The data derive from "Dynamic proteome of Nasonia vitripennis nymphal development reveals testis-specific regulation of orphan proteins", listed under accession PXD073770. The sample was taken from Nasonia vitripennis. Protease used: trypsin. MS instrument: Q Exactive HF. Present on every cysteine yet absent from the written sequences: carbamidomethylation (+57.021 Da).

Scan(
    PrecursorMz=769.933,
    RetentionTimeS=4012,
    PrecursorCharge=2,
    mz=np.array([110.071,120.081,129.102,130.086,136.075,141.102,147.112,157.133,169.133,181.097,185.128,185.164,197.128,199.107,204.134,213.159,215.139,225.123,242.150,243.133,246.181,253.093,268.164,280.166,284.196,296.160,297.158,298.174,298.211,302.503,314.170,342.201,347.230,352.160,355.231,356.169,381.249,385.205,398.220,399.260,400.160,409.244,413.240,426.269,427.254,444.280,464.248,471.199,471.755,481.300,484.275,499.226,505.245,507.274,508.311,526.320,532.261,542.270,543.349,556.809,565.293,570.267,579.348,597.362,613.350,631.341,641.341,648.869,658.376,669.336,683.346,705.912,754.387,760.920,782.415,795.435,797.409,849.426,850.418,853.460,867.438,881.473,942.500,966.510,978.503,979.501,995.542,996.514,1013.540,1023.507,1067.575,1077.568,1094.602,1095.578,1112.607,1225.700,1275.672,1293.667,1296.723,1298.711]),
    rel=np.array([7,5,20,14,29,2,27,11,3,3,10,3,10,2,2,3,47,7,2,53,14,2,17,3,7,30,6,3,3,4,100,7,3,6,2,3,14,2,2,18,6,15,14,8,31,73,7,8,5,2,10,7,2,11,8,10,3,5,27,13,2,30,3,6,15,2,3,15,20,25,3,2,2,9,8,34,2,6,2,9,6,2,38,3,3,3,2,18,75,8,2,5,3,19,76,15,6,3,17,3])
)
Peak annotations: y1 147.112; y2 246.181; y3 347.230; y4 444.280; y5 543.349; y6 658.376; y7 795.435; y7^2+ 398.220; y8 942.500; y8^2+ 471.755; y9 1013.540; y9^2+ 507.274; y10 1112.607; y10^2+ 556.809; y11 1225.700; y11^2+ 613.350; y12 1296.723; y12^2+ 648.869; b2 243.133; b3 314.170; b4 427.254; b5 526.320; b6 597.362; b9 996.514; b10 1095.578; b12 1293.667; y1-H2O 129.102; y1-NH3 130.086; y4-H2O 426.269; y6-NH3 641.341; y10-H2O 1094.602; b2-H2O 225.123; b3-H2O 296.160; b4-H2O 409.244; b5-H2O 508.311; b6-H2O 579.348; b9-H2O 978.503; b10-H2O 1077.568; b12-H2O 1275.672; a2 215.139; a4 399.260; parent-H2O^2+ 760.920; internal LA-CO 157.133; internal VP-CO 169.133; internal PT-H2O 181.097; internal LA 185.128; internal IV-CO 185.164; internal VP 197.128; internal PT 199.107; internal IV 213.159; internal HD 253.093; internal VPT-H2O 280.166; internal AIV 284.196; internal VPT 298.174; internal LAI 298.211; internal HDV 352.160; internal AIVA 355.231; internal AFH 356.169; internal FHD 400.160; internal AFHD 471.199; internal FHDV 499.226; immonium H 110.071; immonium F 120.081; b9-H2O M+1 979.501
ID: ELAIVAFHDVPTVK
How sure: almost certain, 99%
Intensity explained: 80% | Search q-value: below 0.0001 | Protein match: Apolipophorins (100120378, A0A7M7G5E8) | Position in protein: 2158-2171 | Protein's organism: Nasonia vitripennis | Neutral mass: 1537.851 Da